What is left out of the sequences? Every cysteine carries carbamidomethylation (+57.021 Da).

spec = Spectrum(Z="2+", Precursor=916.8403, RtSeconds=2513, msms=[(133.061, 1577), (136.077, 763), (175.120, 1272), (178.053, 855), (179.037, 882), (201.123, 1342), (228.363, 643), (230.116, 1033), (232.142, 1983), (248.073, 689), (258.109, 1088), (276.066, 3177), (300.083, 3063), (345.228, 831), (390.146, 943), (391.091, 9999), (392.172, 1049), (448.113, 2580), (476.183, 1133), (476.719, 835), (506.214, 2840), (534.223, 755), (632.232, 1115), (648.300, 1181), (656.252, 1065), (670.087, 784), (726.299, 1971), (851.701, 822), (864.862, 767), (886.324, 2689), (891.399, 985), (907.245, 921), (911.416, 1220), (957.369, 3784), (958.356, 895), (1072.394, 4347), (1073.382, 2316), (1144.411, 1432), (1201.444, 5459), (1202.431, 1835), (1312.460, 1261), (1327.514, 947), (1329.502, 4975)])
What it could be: none found

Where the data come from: The sample was obtained from Homo sapiens. The sample: strain: SK-MEL-103; material: cells; treatment: bait: empty vector (FLAG-S); extract: tandem affinity purification (anti-FLAG then S-protein). The peptides result from digestion with trypsin. Run on Q Exactive, fragmented with HCD.